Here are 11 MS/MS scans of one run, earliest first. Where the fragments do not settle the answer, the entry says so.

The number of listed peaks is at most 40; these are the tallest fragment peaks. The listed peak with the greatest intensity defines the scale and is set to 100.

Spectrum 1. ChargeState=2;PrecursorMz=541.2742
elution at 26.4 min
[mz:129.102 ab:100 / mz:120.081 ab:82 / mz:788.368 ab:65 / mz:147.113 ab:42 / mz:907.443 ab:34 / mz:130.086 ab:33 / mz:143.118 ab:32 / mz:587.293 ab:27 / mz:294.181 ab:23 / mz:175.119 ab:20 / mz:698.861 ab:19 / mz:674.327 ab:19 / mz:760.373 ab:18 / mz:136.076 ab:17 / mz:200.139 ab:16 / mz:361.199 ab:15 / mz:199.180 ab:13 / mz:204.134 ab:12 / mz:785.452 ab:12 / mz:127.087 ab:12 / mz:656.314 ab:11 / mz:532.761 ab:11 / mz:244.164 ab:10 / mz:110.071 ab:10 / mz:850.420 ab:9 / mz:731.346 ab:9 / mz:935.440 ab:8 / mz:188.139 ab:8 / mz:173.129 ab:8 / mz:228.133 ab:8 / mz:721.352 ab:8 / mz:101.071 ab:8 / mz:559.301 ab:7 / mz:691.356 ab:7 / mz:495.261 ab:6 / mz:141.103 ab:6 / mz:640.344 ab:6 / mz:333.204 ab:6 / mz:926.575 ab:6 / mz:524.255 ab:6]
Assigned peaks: 147.113 is y1, 294.181 is y2, 495.261 is y4, 721.352 is y6, 361.199 is b2, 587.293 is b4, 674.327 is b5, 788.368 is b6, 935.440 is b7, 129.102 is y1-H2O, 130.086 is y1-NH3, 656.314 is b5-H2O, 333.204 is a2, 559.301 is a4, 760.373 is a6, 907.443 is a7, 532.761 is precursor-NH3 2+, 120.081 is immonium F
Sequences that fit:
  (+57.02)-RFPESNFK, favoured, 70%
Neutral mass: 1080.534 Da

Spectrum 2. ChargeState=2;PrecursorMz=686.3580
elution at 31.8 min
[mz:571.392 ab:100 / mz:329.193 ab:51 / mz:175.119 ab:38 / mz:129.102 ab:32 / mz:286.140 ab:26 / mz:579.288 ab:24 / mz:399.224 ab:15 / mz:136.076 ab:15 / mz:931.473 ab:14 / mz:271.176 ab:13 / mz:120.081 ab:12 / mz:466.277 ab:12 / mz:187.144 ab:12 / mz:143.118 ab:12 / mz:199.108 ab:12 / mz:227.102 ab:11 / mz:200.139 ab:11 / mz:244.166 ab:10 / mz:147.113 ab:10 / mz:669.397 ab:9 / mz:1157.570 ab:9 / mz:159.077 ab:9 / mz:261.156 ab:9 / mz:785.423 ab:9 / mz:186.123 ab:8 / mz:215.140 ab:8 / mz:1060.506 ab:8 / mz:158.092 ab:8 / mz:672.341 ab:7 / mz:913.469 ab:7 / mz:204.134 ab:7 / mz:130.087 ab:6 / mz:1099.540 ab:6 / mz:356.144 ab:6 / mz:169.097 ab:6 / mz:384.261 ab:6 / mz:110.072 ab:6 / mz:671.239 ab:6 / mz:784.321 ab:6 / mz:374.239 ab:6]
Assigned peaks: 147.113 is y1, 261.156 is y2, 374.239 is y3, 931.473 is y7, 1060.506 is y8, 1157.570 is y9, 579.288 is y9 2+, 215.140 is b2, 129.102 is y1-H2O, 130.087 is y1-NH3, 913.469 is y7-H2O, 187.144 is a2
Sequences that fit:
  LTPEE(+57.02)EEILNK, outside chance, 15%
  LTPEEE(+57.02)EILNK, outside chance, 10%
  LTPEEEE(+57.02)ILNK, outside chance, 10%
Neutral mass: 1370.701 Da

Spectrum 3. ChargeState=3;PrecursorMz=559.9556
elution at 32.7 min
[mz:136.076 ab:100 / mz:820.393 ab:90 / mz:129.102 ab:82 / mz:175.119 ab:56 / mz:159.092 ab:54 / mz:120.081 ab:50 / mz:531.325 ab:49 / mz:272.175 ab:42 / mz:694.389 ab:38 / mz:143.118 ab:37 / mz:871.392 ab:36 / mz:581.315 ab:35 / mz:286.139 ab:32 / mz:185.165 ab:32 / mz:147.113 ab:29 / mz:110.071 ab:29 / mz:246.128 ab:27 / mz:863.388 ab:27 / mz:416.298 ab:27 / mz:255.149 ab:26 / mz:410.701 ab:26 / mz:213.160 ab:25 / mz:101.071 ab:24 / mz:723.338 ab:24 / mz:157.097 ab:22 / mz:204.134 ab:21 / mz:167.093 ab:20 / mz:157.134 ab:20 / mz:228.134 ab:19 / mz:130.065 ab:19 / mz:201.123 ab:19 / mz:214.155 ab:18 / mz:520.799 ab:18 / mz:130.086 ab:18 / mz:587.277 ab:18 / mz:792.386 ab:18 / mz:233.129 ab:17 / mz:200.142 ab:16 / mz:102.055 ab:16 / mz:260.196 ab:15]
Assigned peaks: 175.119 is y1, 416.298 is y3, 531.325 is y4, 694.389 is y5, 871.392 is b7, 200.142 is y3-NH3 2+, 157.134 is a2, 102.055 is immonium E, 110.071 is immonium H, 120.081 is immonium F, 136.076 is immonium Y
Sequences that fit:
  ALEH(+57.02)FTDLYDIKR, outside chance, 10%
  ALEHFTD(+57.02)LYDIKR, outside chance, 10%
  (+57.02)-ALEHFTDLYDIKR, outside chance, 5%
  ALE(+57.02)HFTDLYDIKR, outside chance, 5%
Neutral mass: 1676.845 Da

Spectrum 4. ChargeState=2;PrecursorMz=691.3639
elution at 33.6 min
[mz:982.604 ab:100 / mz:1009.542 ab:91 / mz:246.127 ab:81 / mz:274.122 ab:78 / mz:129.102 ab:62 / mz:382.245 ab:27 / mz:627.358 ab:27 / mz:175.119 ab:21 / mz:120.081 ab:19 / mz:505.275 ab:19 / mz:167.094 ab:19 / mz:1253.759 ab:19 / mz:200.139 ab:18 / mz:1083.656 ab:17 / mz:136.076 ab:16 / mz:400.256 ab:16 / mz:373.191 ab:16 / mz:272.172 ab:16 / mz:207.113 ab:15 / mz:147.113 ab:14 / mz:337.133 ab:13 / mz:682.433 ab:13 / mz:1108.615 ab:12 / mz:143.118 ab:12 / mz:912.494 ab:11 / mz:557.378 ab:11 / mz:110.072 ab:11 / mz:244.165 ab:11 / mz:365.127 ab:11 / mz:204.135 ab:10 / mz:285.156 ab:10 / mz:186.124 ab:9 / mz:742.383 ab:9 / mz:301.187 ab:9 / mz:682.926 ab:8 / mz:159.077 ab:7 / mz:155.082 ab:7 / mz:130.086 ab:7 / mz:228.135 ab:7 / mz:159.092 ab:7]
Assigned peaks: 175.119 is y1, 272.172 is y2, 627.358 is y6, 742.383 is y7, 912.494 is y9, 1009.542 is y10, 505.275 is y10 2+, 1108.615 is y11, 274.122 is b2, 373.191 is b3, 246.127 is a2, 155.082 is internal PG, 200.139 is internal QV-CO, 228.135 is internal QV
Sequences that fit:
  (+43.01)-MVVPGLDGAQVPR, favoured, 80%
Neutral mass: 1380.713 Da

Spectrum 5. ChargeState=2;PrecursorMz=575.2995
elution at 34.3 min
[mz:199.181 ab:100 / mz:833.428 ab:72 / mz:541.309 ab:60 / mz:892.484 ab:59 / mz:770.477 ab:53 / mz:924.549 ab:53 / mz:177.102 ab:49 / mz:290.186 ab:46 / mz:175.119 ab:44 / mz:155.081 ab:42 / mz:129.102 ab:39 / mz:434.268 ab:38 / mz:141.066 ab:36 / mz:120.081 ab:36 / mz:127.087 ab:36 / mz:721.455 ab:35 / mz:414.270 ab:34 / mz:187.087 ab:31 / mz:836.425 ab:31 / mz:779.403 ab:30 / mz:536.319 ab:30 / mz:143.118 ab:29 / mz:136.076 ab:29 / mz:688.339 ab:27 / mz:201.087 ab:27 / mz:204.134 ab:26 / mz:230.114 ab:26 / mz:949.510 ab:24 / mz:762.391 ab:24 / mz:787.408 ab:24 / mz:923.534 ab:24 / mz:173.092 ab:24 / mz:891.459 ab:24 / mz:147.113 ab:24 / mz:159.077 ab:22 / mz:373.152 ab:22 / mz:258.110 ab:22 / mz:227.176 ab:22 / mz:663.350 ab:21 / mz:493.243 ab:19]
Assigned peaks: 175.119 is y1, 536.319 is y4, 779.403 is y6, 892.484 is y7, 258.110 is b2, 230.114 is a2, 120.081 is immonium F
Sequences that fit:
  (+57.02)-AELNEFLTR, outside chance, 35%
  AE(+57.02)LNEFLTR, outside chance, 30%
  AELNE(+57.02)FLTR, outside chance, 10%
Neutral mass: 1148.584 Da

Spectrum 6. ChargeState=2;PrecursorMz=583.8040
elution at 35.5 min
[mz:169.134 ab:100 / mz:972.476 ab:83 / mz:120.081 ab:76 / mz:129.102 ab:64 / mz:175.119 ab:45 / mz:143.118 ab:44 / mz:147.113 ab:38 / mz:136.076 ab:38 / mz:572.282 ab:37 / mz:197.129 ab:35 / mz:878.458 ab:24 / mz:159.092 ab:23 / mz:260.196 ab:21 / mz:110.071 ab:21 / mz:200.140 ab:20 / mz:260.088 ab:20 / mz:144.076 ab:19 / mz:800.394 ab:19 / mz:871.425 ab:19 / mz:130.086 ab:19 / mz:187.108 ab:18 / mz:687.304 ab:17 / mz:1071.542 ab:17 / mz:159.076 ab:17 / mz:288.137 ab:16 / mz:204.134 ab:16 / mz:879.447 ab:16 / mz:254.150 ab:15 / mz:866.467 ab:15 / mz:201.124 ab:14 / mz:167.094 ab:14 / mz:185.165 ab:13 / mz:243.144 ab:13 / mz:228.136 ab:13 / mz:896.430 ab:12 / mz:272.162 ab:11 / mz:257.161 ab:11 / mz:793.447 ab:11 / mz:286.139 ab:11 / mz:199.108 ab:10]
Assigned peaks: 147.113 is y1, 793.447 is y7, 260.088 is b3, 129.102 is y1-H2O, 130.086 is y1-NH3, 136.076 is immonium Y
Sequences that fit:
  SGDLYILAADK via the M+1 peak, uncertain, 50%
  SGDGGSLAVYLK, outside chance, 20%
Neutral mass: 1165.593 Da (M+1 peak)

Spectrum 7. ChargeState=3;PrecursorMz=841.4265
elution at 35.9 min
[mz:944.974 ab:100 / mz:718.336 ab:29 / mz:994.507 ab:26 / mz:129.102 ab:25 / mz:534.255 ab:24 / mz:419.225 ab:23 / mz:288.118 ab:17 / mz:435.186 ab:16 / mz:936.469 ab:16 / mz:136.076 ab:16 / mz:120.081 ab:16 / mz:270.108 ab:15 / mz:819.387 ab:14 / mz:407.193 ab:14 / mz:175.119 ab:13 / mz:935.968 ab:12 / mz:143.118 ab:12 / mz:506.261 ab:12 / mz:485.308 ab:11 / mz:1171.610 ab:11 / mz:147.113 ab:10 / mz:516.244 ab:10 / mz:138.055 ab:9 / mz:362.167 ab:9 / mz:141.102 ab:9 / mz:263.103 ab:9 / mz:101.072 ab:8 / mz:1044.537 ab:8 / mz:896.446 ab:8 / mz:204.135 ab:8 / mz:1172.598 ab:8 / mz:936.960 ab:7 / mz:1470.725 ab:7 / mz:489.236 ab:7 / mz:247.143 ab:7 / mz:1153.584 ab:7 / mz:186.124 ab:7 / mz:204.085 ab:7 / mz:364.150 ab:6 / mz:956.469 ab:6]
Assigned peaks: 147.113 is y1, 419.225 is y4, 718.336 is y7, 819.387 is y8, 896.446 is y17 2+, 944.974 is y18 2+, 288.118 is b3, 435.186 is b4, 534.255 is b5, 994.507 is b19 2+, 129.102 is y1-H2O, 935.968 is y18-H2O 2+, 270.108 is b3-H2O, 516.244 is b5-H2O, 407.193 is a4, 506.261 is a5, 247.143 is internal FV, 263.103 is internal DF, 364.150 is internal TDF, 101.072 is immonium Q, 120.081 is immonium F, 136.076 is immonium Y, 936.469 is y18-H2O 2+ isotope
Sequences that fit:
  ATDFVVPGPGRVEITYTPSDGSQK via the M+1 peak, probable, 90%
Explained intensity: 75%
Bond coverage: 10 of 23
Neutral mass: 2521.258 Da (M+1 peak)

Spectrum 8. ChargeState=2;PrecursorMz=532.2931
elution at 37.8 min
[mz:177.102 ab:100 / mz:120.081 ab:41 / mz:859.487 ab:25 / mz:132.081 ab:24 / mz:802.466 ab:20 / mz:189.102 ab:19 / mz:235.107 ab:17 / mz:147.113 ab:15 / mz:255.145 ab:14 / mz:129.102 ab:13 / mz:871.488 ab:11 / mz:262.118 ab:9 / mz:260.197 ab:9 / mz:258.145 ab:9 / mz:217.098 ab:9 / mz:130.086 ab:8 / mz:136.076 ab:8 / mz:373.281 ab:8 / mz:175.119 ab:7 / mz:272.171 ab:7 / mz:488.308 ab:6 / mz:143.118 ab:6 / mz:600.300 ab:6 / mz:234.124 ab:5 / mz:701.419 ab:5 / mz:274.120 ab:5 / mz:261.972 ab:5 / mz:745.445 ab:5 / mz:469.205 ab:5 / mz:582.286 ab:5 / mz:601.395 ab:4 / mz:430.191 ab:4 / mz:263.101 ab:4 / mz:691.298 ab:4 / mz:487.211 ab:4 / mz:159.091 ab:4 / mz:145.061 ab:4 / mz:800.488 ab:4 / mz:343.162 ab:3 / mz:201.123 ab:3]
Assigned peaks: 147.113 is y1, 260.197 is y2, 373.281 is y3, 488.308 is y4, 601.395 is y5, 745.445 is y7, 802.466 is y8, 859.487 is y9, 262.118 is b2, 691.298 is b7, 129.102 is y1-H2O, 130.086 is y1-NH3, 177.102 is a1, 234.124 is a2, 145.061 is internal GS, 201.123 is internal SL, 258.145 is internal GSL, 120.081 is immonium F
Sequences that fit:
  (+57.02)-FGGGSLDLLK, favoured, 70%
Neutral mass: 1062.572 Da

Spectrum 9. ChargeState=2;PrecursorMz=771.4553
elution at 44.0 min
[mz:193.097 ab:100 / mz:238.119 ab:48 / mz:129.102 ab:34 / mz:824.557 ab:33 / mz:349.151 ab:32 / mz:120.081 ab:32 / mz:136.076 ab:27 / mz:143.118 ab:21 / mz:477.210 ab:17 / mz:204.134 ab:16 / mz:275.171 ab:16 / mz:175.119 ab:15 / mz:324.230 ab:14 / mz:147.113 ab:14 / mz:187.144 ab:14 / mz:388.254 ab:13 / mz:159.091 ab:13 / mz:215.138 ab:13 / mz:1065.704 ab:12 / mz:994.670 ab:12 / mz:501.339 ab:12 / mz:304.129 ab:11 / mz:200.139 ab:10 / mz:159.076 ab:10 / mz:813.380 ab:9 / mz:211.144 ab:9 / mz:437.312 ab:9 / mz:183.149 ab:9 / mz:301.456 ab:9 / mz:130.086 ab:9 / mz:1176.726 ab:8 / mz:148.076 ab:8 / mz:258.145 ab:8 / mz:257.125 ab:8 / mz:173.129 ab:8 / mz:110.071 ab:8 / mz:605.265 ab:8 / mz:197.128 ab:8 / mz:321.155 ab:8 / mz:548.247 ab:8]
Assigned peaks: 147.113 is y1, 204.134 is y2, 275.171 is y3, 388.254 is y4, 501.339 is y5, 824.557 is y8, 994.670 is y10, 1065.704 is y11, 349.151 is b2, 477.210 is b3, 548.247 is b4, 605.265 is b5, 129.102 is y1-H2O, 130.086 is y1-NH3, 258.145 is y3-NH3, 1176.726 is y12-NH3, 193.097 is a1, 321.155 is a2, 183.149 is internal LP-CO, 211.144 is internal LP, 257.125 is internal QQ, 324.230 is internal LPL, 437.312 is internal LPLI, 136.076 is immonium Y
Sequences that fit:
  (+57.02)-YQQAGLPLIILAGK, favoured, 75%
Neutral mass: 1540.896 Da

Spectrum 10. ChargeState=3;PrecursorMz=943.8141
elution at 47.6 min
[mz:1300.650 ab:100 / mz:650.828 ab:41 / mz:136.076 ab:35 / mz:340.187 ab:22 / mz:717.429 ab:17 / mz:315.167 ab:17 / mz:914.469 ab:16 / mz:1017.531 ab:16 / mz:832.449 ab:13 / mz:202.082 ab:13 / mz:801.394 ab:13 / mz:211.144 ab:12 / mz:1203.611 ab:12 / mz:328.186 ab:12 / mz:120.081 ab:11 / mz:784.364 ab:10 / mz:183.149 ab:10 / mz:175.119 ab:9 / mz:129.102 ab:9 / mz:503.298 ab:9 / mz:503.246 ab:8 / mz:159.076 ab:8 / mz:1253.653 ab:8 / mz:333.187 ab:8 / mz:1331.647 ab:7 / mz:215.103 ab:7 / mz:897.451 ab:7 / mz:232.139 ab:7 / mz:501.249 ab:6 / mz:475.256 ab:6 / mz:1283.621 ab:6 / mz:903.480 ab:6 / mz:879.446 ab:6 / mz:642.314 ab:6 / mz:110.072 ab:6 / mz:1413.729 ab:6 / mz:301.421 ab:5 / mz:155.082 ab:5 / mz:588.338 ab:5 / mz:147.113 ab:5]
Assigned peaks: no ion series assigned
Sequences that fit: unknown
Neutral mass: 2828.420 Da

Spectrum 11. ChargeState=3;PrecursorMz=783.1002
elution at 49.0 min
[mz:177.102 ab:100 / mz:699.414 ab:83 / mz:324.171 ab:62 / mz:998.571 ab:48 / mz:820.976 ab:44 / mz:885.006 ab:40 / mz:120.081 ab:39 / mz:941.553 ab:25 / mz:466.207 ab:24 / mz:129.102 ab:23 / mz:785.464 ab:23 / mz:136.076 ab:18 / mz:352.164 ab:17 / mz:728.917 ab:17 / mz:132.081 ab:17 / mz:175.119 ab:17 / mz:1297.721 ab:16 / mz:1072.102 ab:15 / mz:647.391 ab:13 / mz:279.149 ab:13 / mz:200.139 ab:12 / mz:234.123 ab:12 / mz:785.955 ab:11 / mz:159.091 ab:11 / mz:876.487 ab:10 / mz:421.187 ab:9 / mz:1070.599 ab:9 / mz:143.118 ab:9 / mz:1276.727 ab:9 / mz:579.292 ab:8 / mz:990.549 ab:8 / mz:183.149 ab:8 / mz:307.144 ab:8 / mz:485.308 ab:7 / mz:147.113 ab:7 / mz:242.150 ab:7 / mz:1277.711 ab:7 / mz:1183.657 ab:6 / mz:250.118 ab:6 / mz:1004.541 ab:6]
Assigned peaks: 175.119 is y1, 699.414 is y6, 647.391 is y11 2+, 728.917 is y12 2+, 785.464 is y13 2+, 820.976 is y14 2+, 885.006 is y15 2+, 941.553 is y16 2+, 998.571 is y17 2+, 1072.102 is y18 2+, 352.164 is b2, 466.207 is b3, 579.292 is b4, 1276.727 is y11-NH3, 876.487 is y15-NH3 2+, 177.102 is a1, 324.171 is a2, 242.150 is internal LQ, 120.081 is immonium F, 136.076 is immonium Y
Sequences that fit:
  (+57.02)-FFNLQALYPLLRDPSLNLR, favoured, 80%
Neutral mass: 2346.279 Da

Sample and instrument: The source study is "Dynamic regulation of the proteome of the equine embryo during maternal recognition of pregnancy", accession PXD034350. Species of origin: Equus caballus. Conditions of this sample: material: embryo (conceptus). Digestion of the proteins employed trypsin. Acquisition details: instrument Q Exactive HF, fragmentation HCD.